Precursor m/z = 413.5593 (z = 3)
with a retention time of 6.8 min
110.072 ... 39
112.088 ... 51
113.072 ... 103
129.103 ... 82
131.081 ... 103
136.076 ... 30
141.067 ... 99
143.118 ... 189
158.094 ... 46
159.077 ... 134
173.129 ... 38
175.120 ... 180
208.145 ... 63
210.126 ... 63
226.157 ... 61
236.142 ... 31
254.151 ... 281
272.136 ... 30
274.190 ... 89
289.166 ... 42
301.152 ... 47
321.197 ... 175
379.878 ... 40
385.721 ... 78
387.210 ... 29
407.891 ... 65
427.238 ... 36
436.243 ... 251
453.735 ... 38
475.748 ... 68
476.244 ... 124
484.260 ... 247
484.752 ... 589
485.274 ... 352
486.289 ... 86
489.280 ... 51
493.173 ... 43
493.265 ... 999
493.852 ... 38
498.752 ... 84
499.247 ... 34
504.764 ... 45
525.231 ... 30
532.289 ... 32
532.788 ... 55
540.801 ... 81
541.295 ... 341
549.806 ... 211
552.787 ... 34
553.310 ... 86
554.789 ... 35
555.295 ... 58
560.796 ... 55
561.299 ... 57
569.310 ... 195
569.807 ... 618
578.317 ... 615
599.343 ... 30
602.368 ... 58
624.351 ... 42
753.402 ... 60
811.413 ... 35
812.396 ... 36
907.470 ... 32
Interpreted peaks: [(112.088, "Imm-R-NH3"), (113.072, "a2"), (141.067, "b2"), (158.094, "y1-NH3"), (175.120, "y1"), (226.157, "a3"), (236.142, "b3-H2O"), (254.151, "b3"), (272.136, "y2-NH3"), (289.166, "y2"), (321.197, "y5 2+"), (385.721, "y6 2+"), (427.238, "y7-H2O 2+"), (436.243, "y7 2+"), (484.260, "y8-H2O 2+"), (484.752, "y8-NH3 2+"), (493.265, "y8 2+"), (540.801, "y9-H2O 2+"), (541.295, "y9-NH3 2+"), (549.806, "y9 2+"), (569.310, "y10-H2O 2+"), (569.807, "y10-NH3 2+"), (578.317, "y10 2+"), (753.402, "y6-NH3")]
First choice: T(-18.01)GLNTERPVNR (80%)
Precursor neutral mass: 1237.656 Da

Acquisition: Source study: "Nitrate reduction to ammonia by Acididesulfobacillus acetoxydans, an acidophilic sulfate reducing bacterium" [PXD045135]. Sample source (organism): Acididesulfobacillus acetoxydans. Experimental condition: strain: DSM 29876; material: cells; medium: anoxic basal medium with glycerol and yeast extract; time: mid-exponential phase; treatment: nitrate as electron acceptor (20 mM nitrate). The proteins had been digested by trypsin. The fragmentation method was HCD, and the measurements were made on Orbitrap Exploris 480.